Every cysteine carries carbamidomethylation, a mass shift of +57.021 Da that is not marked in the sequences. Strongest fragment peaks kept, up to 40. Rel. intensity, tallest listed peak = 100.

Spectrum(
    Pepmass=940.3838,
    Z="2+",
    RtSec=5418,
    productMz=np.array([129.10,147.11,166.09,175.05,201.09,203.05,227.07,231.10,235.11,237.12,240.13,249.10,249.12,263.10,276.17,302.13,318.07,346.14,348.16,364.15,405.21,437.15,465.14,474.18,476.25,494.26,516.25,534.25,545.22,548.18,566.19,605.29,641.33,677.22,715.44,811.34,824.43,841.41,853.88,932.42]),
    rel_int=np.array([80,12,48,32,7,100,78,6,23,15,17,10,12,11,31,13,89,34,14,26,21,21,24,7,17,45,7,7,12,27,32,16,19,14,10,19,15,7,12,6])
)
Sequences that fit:
- (+42.01)-CDFTEDQTAEFKEAF (99%)
PTMs: acetylation on the N-terminus; Formula: C82H114N18O31S; Precursor error: -4.7 ppm; Bond coverage: 9 of 14; From protein: Myosin light polypeptide 6 (MYL6, P60660); Position in protein: 2-16; Protein's organism: Homo sapiens; Precursor neutral mass: 1878.753 Da; Residues the ladder does not order: E5-T8, A9-E10, K12-E13
Marked peaks: b1+ (203.05) | b2+ (318.07) | y1+ (166.09) | y4+ (494.26) | internal-DFT-H2O (346.14) | a1+ (175.05) | b4+ (566.19) | internal-FK (276.17) | b4-H2O+ (548.18) | internal-DFT (364.15) | b3+ (465.14) | internal-DF-CO (235.11) | internal-EFK (405.21) | a3+ (437.15) | y5+ (641.33) | y4-H2O+ (476.25) | y2+ (237.12) | b5-H2O+ (677.22) | y3-H2O+ (348.16) | internal-TAE (302.13) | internal-FT (249.12) | internal-DF (263.10) | internal-EFKE (534.25) | y7+ (841.41) | internal-AE (201.09) | internal-TE (231.10)

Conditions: organism=Homo sapiens. Fragment ions were generated by HCD.